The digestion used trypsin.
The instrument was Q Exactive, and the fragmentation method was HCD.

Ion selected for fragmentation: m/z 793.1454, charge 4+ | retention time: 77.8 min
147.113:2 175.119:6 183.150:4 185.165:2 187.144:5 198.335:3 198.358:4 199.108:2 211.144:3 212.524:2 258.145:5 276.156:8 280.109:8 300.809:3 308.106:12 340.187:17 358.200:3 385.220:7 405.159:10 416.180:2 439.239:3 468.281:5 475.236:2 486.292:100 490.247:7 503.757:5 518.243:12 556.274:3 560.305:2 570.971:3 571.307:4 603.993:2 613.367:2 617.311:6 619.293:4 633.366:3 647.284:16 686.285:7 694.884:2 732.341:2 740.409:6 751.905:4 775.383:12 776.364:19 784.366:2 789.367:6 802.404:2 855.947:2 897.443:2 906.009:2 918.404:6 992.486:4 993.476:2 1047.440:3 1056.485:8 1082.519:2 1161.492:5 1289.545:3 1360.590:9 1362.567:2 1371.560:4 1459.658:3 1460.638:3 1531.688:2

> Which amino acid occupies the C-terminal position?
Arginine (R)

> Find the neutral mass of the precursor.
Computed: 3168.552 Da. Method: (m/z − 1.00728) × 4.

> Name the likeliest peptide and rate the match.
RLN[+0.9840]GVQAHELGLVNHAVAQNEEGDAAYHR
Conf.: 95%

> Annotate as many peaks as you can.
175.119 y1+; 385.220 b3+; 439.239 b8++; 475.236 y3+; 503.757 b9++; 560.305 b10++; 570.971 b16+++; 571.307 b16+++ M+1; 603.993 b17+++; 617.311 y5+; 694.884 b13++; 732.341 y6+; 740.409 b7+; 751.905 b14++; 789.367 y7+; 855.947 b16++; 918.404 y8+; 1047.440 y9+; 1082.519 y20++; 1161.492 y10+; 1289.545 y11+; 1360.590 y12+; 1459.658 y13+

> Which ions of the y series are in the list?
y1, y3, y5, y6, y7, y8, y9, y10, y11, y12, y13 and y20.

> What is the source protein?
Enoyl Coenzyme A hydratase domain containing 2 (Predicted), isoform CRA_a (Echdc2, A6JYU2), residues 199 to 227.

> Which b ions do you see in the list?
b3, b7, b8, b9, b10, b13, b14, b16 and b17.